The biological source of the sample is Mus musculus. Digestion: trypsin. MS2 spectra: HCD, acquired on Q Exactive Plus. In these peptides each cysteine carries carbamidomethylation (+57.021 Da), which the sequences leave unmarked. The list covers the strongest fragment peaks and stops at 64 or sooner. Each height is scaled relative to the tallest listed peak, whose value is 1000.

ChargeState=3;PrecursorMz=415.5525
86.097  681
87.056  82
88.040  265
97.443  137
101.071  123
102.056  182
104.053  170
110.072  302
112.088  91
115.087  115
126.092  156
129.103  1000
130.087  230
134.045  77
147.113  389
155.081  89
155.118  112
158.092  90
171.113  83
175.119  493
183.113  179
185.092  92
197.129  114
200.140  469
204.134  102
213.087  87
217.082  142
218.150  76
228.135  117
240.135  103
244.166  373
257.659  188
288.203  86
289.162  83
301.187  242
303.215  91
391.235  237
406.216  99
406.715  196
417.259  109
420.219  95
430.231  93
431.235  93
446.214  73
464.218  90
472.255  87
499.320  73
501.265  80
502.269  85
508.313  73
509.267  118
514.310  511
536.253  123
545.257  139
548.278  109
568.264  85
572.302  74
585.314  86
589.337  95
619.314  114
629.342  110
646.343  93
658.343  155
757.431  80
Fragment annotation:
- 86.097: imm(L/I)
- 514.310: y4
- 175.119: y1
- 200.140: a2
- 88.040: imm(D)
- 257.659: y4 2+
- 102.056: imm(E)
- 104.053: imm(M)
- 509.267: y8 2+
- 228.135: b2
- 629.342: y5
- 417.259: y3
- 303.215: y2
- 112.088: imm(R-NH3)
- 158.092: y1-NH3
- 502.269: int LMEK
- 87.056: a1
- 757.431: y6
What it could be:
- NLMEKDPNKR (prob. 99%)
Modifications: none
Cleavages seen: 7 of 9
Source protein: Calcium/calmodulin-dependent protein kinase type 1D (Camk1d, Q8BW96)
Residues: 258-267
Observed mass: 1243.636 Da